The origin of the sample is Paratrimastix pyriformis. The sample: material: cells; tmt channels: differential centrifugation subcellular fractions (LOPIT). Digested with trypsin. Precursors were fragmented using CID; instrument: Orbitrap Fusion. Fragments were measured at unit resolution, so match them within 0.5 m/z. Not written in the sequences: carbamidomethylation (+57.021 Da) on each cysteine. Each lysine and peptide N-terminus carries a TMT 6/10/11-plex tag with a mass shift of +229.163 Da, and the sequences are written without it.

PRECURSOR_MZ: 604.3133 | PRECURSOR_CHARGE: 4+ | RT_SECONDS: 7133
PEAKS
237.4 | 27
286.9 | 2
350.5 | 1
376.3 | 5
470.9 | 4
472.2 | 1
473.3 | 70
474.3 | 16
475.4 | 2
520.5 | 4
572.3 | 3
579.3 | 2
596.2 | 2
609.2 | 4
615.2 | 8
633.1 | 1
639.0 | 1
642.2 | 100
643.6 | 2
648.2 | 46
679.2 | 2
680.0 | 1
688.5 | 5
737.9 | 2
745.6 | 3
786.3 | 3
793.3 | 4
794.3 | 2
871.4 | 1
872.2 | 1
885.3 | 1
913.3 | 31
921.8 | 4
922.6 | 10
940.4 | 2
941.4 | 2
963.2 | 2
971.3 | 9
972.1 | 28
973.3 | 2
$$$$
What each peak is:
- 376.3: y1 +K
- 473.3: y2 +P
- 237.4: y2 2+
- 572.3: y3 +V
- 286.9: y3 2+
- 688.5: y10 2+
- 793.3: b5
- 940.4: b6 +F
- 921.8: b14 2+
- 971.3: b15 2+ +V
- 913.3: b14-H2O 2+ or b14-NH3 2+
- 474.3: y2 iso1
- 794.3: b5 iso1
- 941.4: b6 iso1
Potential peptides: {"SFDVDFVDYESHATVPK": "high"}
Chemical formula: C105[13C]8H166N22[15N]2O34 | Theoretical neutral mass: 2413.2207 Da | Precursor mass error: +1.4 ppm | Bond coverage: 6 of 16 | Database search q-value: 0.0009 | Protein: Uncharacterized protein (PAPYR_6373, A0ABQ8UFF5) | Residues: 180-196 | Species: Paratrimastix pyriformis | Precursor neutral mass: 2413.224 Da | Residues the ladder does not order: S1-D5, D8-T14